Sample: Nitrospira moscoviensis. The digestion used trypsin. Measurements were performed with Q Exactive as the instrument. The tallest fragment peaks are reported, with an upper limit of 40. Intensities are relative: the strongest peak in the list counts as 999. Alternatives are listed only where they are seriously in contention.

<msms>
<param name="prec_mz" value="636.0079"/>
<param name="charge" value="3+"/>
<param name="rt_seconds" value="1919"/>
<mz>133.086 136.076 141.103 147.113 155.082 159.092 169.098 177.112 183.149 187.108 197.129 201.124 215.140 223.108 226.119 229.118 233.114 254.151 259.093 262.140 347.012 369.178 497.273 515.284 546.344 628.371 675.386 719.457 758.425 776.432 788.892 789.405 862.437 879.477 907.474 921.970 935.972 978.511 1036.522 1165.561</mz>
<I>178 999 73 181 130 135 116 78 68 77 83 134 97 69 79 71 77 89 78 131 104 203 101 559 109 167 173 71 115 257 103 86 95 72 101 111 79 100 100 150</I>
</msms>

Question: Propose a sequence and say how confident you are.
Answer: RIYIETMEEILPGVDK, confident

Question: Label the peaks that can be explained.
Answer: 136.076: imm(Y) | 147.113: y1 | 155.082: internal-PG | 254.151: internal-PGV | 259.093: internal-EE | 262.140: y2 | 369.178: internal-PGVD | 497.273: y5-H2O | 515.284: y5 | 546.344: b4 | 628.371: y6 | 675.386: b5 | 758.425: b6-H2O | 776.432: b6 | 879.477: a7 | 907.474: b7 | 1036.522: b8 | 1165.561: b9